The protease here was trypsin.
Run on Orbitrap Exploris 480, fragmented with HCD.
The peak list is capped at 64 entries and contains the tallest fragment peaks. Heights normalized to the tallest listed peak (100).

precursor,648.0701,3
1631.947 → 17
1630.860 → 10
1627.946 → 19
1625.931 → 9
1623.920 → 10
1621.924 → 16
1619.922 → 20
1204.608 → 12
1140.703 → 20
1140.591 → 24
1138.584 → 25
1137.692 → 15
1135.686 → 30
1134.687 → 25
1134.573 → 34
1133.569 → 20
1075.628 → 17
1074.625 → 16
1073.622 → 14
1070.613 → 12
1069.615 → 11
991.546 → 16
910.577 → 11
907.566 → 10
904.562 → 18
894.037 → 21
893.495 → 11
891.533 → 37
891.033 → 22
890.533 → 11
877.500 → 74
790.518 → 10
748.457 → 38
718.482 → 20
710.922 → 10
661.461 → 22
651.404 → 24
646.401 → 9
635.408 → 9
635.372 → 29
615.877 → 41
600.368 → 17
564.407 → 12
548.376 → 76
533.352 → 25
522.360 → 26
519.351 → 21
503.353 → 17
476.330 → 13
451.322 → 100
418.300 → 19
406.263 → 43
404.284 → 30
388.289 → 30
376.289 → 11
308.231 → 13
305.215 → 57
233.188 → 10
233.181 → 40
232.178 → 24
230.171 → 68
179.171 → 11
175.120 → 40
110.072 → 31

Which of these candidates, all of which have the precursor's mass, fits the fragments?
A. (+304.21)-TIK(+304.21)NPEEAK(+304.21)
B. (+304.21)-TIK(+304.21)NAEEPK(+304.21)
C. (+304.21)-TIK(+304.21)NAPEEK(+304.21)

(+304.21)-TIK(+304.21)NPEEAK(+304.21), labeled A. b and y ions matched in the spectrum: 11 for A, 8 for B and 7 for C.

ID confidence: high
Peaks accounted for: tag ion 305.215; b1+ 406.263; y1+ 451.322; b3++ 476.330; b2+ 519.351; y2+ 522.360; b4++ 533.352; b6++ 646.401; y3+ 651.404; b7++ 710.922; y5+ 877.500; y6+ 991.546